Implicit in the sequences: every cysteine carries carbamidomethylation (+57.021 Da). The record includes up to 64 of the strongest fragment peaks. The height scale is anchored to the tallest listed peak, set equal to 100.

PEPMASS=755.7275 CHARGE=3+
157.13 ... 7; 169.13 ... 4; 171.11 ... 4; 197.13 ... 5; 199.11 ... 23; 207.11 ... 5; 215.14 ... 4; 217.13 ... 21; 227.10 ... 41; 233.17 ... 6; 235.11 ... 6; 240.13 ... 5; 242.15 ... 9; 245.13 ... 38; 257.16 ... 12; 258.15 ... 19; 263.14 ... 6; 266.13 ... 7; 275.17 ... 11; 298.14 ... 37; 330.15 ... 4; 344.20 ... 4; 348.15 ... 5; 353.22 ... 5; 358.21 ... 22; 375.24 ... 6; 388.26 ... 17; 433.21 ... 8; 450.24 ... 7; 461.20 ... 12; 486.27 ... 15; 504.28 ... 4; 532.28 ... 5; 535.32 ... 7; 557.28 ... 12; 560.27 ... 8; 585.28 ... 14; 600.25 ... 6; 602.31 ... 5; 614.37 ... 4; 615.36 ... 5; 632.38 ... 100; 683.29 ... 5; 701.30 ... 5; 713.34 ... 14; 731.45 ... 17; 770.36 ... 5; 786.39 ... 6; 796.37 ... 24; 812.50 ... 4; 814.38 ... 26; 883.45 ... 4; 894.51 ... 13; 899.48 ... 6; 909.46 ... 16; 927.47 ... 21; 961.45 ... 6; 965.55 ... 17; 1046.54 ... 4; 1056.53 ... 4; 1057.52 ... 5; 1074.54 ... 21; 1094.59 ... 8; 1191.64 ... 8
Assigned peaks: 169.13 = internal-VP-CO | 171.11 = b(2) | 197.13 = internal-VP | 199.11 = internal-PE-CO | 207.11 = internal-AY-CO | 215.14 = internal-TI | 217.13 = internal-FP-CO | 227.10 = internal-PE | 235.11 = internal-AY | 242.15 = internal-LQ | 245.13 = internal-FP | 257.16 = a(3) | 258.15 = y(2)-NH3 | 263.14 = internal-YV | 266.13 = internal-HQ | 275.17 = y(2) | 298.14 = internal-PEA | 344.20 = internal-VPF | 358.21 = internal-IFP | 388.26 = y(3) | 461.20 = internal-PEAY | 486.27 = internal-PFLQ | 535.32 = y(4) | 557.28 = a(5) | 560.27 = internal-PEAYV | 585.28 = b(5) | 632.38 = y(5) | 713.34 = b(6) | 731.45 = y(6) | 786.39 = a(7) | 796.37 = b(7)-H2O | 814.38 = b(7) | 894.51 = y(7) | 899.48 = a(8) | 909.46 = b(8)-H2O | 927.47 = b(8) | 965.55 = y(8) | 1046.54 = a(9) | 1056.53 = b(9)-H2O | 1074.54 = b(9) | 1094.59 = y(9) | 1191.64 = y(10)
Proposed peptides:
* LGNYHQTIFPEAYVPFLQK (0.99)
Mods: none
Calculated monoisotopic mass: 2264.1630 Da
Intensity explained: 85%
Bonds covered: 14 of 18
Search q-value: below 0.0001
Precursor neutral mass: 2264.161 Da

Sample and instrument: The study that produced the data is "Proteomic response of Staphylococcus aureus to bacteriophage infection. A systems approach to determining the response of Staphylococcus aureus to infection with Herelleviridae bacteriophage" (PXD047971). Sample: Staphylococcus aureus. Experimental condition: strain: SA191REV (sequence type 239); material: cells; medium: LB. Enzyme used for proteolysis: trypsin. Measurements were performed with Q Exactive HF as the instrument.